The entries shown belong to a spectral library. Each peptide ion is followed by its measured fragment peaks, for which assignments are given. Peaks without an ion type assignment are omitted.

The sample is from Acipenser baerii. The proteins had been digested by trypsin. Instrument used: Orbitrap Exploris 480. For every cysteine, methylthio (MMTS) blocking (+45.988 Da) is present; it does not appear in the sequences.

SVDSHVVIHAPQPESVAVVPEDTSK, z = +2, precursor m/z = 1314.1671
- ion 110.071: 1 [immonium H]
- ion 227.103: 2 [internal PE]
- ion 234.145: 1 [y2]
- ion 335.193: 6 [y3]
- ion 342.130: 4 [internal PED]
- ion 443.177: 3 [internal PEDT]
- ion 450.219: 6 [y4]
- ion 498.230: 4 [a5]
- ion 508.215: 3 [b5-H2O]
- ion 526.226: 11 [b5]
- ion 530.210: 3 [internal PEDTS]
- ion 579.266: 2 [y5]
- ion 583.306: 2 [internal PESVAV]
- ion 597.298: 5 [a6]
- ion 607.285: 2 [b6-H2O]
- ion 625.294: 23 [b6]
- ion 638.316: 1 [internal PQPESV]
- ion 658.304: 8 [y6-H2O]
- ion 676.315: 100 [y6]
- ion 696.367: 3 [a7]
- ion 724.362: 25 [b7]
- ion 757.369: 2 [y7-H2O]
- ion 775.382: 23 [y7]
- ion 837.446: 22 [b8]
- ion 874.451: 6 [y8]
- ion 945.492: 13 [y9]
- ion 956.497: 2 [b9-H2O]
- ion 974.506: 22 [b9]
- ion 1045.542: 35 [b10]
- ion 1131.589: 4 [y11]
- ion 1270.654: 12 [b12]
- ion 1357.683: 11 [y13]
- ion 1468.724: 1 [y14-NH3]
- ion 1564.797: 2 [y15-H2O]
- ion 1565.777: 2 [b15-H2O]
- ion 1582.796: 26 [y15]
- ion 1653.834: 12 [y16]
- ion 1664.838: 6 [b16-H2O]
- ion 1682.851: 4 [b16]
- ion 1753.884: 29 [b17]
- ion 1790.889: 13 [y17]
- ion 1852.952: 29 [b18]
- ion 1903.978: 6 [y18]
- ion 1924.027: 4 [a19]
- ion 1952.028: 32 [b19]
- ion 2003.046: 4 [y19]
- ion 2239.172: 2 [y21]
- ion 2293.147: 2 [b22]
- ion 2326.202: 7 [y22]
- ion 2627.338: 100 [p]
Assignment confidence: 0.99

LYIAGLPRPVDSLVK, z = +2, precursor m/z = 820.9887
- ion 136.076: 100 [immonium Y]
- ion 147.114: 42 [y1]
- ion 268.166: 3 [internal GLP]
- ion 277.150: 38 [b2]
- ion 390.238: 9 [b3]
- ion 446.295: 9 [y4]
- ion 652.345: 7 [internal PRPVDS]
- ion 1010.607: 23 [y9]
- ion 1180.706: 23 [y11]
- ion 1195.691: 21 [b11]
- ion 1251.745: 36 [y12]
- ion 1282.716: 16 [b12]
- ion 1364.822: 12 [y13]
- ion 1367.809: 17 [a13]
- ion 1395.817: 24 [b13]
- ion 1494.878: 13 [b14]
- ion 1527.889: 9 [y14]
- ion 1640.965: 71 [p]
Assignment confidence: 0.99

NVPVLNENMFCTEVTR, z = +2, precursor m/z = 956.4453
- ion 120.081: 6 [immonium F]
- ion 175.120: 9 [y1]
- ion 186.124: 58 [a2]
- ion 197.129: 64 [internal VP]
- ion 214.121: 17 [b2]
- ion 228.134: 5 [internal LN]
- ion 259.141: 2 [y2-NH3]
- ion 276.167: 8 [y2]
- ion 310.210: 22 [internal PVL]
- ion 375.235: 8 [y3]
- ion 393.215: 1 [b4-NH3]
- ion 410.240: 2 [b4]
- ion 424.253: 13 [internal PVLN]
- ion 504.278: 5 [y4]
- ion 523.323: 3 [b5]
- ion 553.301: 10 [internal PVLNE]
- ion 605.325: 12 [y5]
- ion 667.344: 4 [internal PVLNEN]
- ion 754.323: 26 [y6]
- ion 901.391: 45 [y7]
- ion 1032.434: 28 [y8]
- ion 1146.474: 56 [y9]
- ion 1257.496: 8 [y10-H2O]
- ion 1275.518: 43 [y10]
- ion 1372.537: 15 [y11-NH3]
- ion 1389.561: 98 [y11]
- ion 1485.622: 9 [y12-NH3]
- ion 1502.644: 91 [y12]
- ion 1601.718: 17 [y13]
- ion 1681.742: 19 [y14-NH3]
- ion 1698.764: 100 [y14]
Assignment confidence: 0.99

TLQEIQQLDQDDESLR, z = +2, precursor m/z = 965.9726
- ion 197.128: 9 [b2-H2O]
- ion 230.115: 14 [internal QE-CO]
- ion 242.150: 16 [internal LQ]
- ion 258.111: 48 [internal QE]
- ion 343.198: 28 [b3]
- ion 371.193: 20 [internal LQE]
- ion 375.236: 13 [y3]
- ion 454.227: 14 [b4-H2O]
- ion 472.241: 56 [b4]
- ion 499.251: 5 [internal QEIQ]
- ion 504.279: 25 [y4]
- ion 557.330: 7 [a5]
- ion 567.316: 11 [b5-H2O]
- ion 585.326: 12 [b5]
- ion 619.306: 26 [y5]
- ion 734.335: 21 [y6]
- ion 845.369: 12 [y7-NH3]
- ion 862.392: 58 [y7]
- ion 977.418: 87 [y8]
- ion 1090.502: 83 [y9]
- ion 1218.560: 71 [y10]
- ion 1328.608: 10 [y11-H2O]
- ion 1346.621: 100 [y11]
- ion 1459.702: 55 [y12]
- ion 1570.733: 11 [y13-H2O]
- ion 1588.743: 43 [y13]
- ion 1698.797: 17 [y14-H2O]
- ion 1716.807: 6 [y14]
Assignment confidence: 0.99